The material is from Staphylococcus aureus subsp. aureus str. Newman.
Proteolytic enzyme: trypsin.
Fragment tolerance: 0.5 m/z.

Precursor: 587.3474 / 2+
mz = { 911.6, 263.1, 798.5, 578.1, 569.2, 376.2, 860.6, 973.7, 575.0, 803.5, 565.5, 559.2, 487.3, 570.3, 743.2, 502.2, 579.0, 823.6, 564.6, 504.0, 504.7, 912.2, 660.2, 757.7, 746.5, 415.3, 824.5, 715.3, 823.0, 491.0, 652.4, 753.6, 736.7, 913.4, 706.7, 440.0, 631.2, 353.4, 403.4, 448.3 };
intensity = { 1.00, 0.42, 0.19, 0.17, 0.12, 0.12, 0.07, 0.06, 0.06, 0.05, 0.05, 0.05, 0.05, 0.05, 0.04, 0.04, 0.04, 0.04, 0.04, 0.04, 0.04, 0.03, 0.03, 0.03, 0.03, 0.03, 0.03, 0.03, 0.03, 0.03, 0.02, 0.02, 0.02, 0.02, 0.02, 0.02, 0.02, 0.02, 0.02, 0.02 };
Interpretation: SLINKEILPF (99%)
Modifications: none
Elemental formula: C56H92N12O15
Theoretical neutral mass: 1172.6805 Da
Precursor error: -0.2 ppm
Explained intensity: 66%
Protein's organism: Staphylococcus aureus
Observed mass: 1172.680 Da
Interpreted peaks:
  911.6 b8
  263.1 y2
  798.5 b7
  578.1 precursor-18^2
  376.2 y3
  860.6 y7
  973.7 y8
  487.3 y8^2
  746.5 y6